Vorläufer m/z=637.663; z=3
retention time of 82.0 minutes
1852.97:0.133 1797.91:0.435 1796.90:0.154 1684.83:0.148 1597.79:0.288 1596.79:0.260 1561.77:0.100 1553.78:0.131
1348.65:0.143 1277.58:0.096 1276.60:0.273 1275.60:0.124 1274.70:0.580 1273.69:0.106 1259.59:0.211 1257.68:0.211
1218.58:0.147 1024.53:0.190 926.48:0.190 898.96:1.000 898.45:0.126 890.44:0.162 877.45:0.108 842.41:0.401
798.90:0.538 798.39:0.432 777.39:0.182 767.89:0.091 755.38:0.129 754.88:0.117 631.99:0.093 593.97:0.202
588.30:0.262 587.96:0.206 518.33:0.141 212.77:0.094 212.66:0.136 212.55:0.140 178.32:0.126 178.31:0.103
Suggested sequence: VHPKTSIEDQDELSSLL (confidence 0.99)
PTMs: none
Formula: C82H135N21O31
Calculated mass: 1909.9633 Da
Bonds covered: 7 of 16
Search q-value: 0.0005
Protein match: Eukaryotic translation initiation factor 6 (EIF6, P56537)
Position in protein: 161-177
Measured neutral mass: 1909.967 Da
Order taken from the database: H2-P3, K4-T5, S6-L13
Fragment matches: 631.99 (precursor-NH3+++), 755.38 (c_13++), 798.90 (c_14++), 842.41 (c_15++), 890.44 (b_16++), 898.45 (z_16++), 898.96 (c_16++), 1348.65 (y_12), 1561.77 (z_14), 1596.79 (c_14), 1597.79 (c_14 M+1), 1796.90 (c_16)

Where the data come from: Biological source: Homo sapiens. The sample: method: Orbitrap Fusion Lumos, chymotrypsin digest, EThcD. Digestion: chymotrypsin. Ion dissociation was performed by EThcD.